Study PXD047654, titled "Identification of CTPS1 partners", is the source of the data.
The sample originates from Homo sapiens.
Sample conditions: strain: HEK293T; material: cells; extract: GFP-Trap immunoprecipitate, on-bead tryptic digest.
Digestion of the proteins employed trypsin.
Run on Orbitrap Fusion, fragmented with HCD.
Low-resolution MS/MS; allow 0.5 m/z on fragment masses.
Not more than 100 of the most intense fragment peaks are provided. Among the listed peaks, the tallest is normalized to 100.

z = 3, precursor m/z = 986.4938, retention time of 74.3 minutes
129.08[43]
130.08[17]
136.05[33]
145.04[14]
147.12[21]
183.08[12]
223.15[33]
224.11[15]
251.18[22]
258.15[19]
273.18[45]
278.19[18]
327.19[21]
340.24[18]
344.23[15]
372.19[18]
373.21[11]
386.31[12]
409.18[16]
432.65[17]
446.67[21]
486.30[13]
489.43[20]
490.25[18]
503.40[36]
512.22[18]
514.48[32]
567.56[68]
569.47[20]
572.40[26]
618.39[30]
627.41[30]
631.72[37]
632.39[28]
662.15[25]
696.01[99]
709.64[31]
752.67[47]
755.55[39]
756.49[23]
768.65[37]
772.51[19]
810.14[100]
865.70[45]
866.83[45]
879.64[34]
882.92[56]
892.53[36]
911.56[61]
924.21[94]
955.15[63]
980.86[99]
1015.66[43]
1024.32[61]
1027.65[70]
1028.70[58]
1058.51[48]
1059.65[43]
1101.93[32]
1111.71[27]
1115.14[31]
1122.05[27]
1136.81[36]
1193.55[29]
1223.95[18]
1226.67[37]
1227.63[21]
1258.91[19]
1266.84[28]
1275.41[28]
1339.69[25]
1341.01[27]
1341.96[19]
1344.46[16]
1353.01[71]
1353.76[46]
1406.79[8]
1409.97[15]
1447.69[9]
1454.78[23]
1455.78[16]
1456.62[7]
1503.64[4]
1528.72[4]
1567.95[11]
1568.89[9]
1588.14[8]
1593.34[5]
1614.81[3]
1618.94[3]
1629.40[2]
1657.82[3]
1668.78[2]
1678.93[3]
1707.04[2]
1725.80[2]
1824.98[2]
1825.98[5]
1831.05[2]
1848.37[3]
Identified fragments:
147.12	y1 +K
278.19	y2 +M
409.18	y3 +M
572.40	y4 +Y
911.56	y7 +PLE
1111.71	y9 +LS
1226.67	y10 +D
1339.69	y11 +L
1454.78	y12 +D
1567.95	y13 +L
1824.98	y15 +EQ
1101.93	y18^2 +HLQ
327.19	b3 +IGR
627.41	b5 +YH
755.55	b6 +Q
892.53	b7 +H
503.40	b8^2 +L
567.56	b9^2 +Q
696.01	b11^2 +EQ
1503.64	b12 +L
752.67	b12^2
1618.94	b13 +D
810.14	b13^2
866.83	b14^2 +L
924.21	b15^2 +D
1024.32	b17^2 +LS
1193.55	b20^2 +PLE
1275.41	b21^2 +Y
1341.01	b22^2 +M
129.08	y1-H2O
1678.93	y14-NH3
136.05	imm(Y)
756.49	b6+i
1227.63	y10+i
1455.78	y12+i
1568.89	y13+i
Hits:
1) IGRYHQHLQEQLDLDLSPLEYMMK - high, 99%
Modifications: none; Theoretical neutral mass: 2956.4575 Da; Bond coverage: 16 of 23; From protein: ATP-binding cassette sub-family F member 2 (ABCF2, Q9UG63); Residues: 462-485